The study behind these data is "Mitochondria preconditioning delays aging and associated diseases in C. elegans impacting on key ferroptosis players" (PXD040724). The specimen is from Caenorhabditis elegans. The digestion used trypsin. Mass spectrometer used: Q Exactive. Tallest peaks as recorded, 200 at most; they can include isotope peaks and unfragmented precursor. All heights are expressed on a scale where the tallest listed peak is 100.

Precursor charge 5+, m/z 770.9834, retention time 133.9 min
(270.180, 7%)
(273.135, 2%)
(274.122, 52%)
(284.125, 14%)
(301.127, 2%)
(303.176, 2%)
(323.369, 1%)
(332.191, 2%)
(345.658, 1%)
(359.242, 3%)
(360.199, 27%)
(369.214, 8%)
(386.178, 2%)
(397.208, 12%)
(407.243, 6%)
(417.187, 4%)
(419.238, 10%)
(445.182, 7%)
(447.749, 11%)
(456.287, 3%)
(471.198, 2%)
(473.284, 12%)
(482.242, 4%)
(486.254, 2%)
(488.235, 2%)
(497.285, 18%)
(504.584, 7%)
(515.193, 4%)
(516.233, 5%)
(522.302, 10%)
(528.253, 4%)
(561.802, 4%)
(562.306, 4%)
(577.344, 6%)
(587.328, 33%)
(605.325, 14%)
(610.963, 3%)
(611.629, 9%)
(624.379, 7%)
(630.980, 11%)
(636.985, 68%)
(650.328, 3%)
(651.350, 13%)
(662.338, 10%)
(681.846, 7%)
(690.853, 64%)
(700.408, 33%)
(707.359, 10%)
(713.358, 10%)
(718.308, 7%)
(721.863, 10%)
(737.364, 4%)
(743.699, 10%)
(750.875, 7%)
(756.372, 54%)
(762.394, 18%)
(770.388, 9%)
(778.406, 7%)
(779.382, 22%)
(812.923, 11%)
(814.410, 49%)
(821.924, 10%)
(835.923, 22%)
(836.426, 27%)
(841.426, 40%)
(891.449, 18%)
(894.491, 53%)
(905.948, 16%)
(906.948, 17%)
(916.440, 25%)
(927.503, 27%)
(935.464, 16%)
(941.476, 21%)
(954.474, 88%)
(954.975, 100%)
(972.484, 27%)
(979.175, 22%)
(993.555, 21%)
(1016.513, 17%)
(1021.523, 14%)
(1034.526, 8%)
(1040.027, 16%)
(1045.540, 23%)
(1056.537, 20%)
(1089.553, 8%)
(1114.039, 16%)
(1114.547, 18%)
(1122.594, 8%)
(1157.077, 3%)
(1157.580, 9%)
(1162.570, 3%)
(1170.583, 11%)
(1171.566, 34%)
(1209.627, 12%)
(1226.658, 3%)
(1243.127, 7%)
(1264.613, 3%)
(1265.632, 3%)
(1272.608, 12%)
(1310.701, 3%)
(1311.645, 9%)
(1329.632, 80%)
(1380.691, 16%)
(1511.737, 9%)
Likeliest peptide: LC[Carbamidomethyl]SGNWAQIEAHGLHVGLPEGLMGNSEVGHLNIGAGR, 99%
Formula: C165H260N52O51S2; Calculated mass: 3849.8791 Da; Backbone bonds with an ion: 22 of 36; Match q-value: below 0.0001; From protein: 2,3-bisphosphoglycerate-independent phosphoglycerate mutase (ipgm-1, G5EFZ1); Position in protein: 61-97; Order not shown by the fragments: L1-C2, S3-W6, Q8-L14, H15-G17, A35-R37
Assigned peaks: 270.18 [internal-VGL]; 273.14 [internal-NW-CO]; 274.12 [b2]; 284.13 [internal-PEG]; 301.13 [internal-NW]; 303.18 [y3]; 360.20 [y4]; 397.21 [internal-GLPE]; 407.24 [internal-GLHV]; 419.24 [y8²⁺]; 445.18 [internal-SGNW]; 447.75 [y9²⁺]; 473.28 [y5]; 497.29 [y10²⁺]; 504.58 [y15³⁺]; 515.19 [b5-NH3]; 561.80 [y11²⁺]; 562.31 [y11²⁺ 13C]; 587.33 [y6]; 605.33 [y12²⁺]; 610.96 [b17³⁺]; 662.34 [y13²⁺]; 681.85 [y14-H2O²⁺]; 690.85 [y14²⁺]; 700.41 [y7]; 718.31 [b6]; 756.37 [y15²⁺]; 812.92 [y16²⁺]; 841.43 [y17²⁺]; 894.49 [y9]; 905.95 [y18²⁺]; 954.47 [y19²⁺]; 954.98 [y19²⁺ 13C]; 972.48 [b18²⁺]; 993.56 [y10]; 1021.52 [y30³⁺]; 1114.04 [b21²⁺]; 1114.55 [b21²⁺ 13C]; 1122.59 [y11]; 1157.58 [y23²⁺]; 1170.58 [b22²⁺]; 1209.63 [y12]; 1264.61 [b24²⁺]; 1380.69 [y14]; 1511.74 [y15]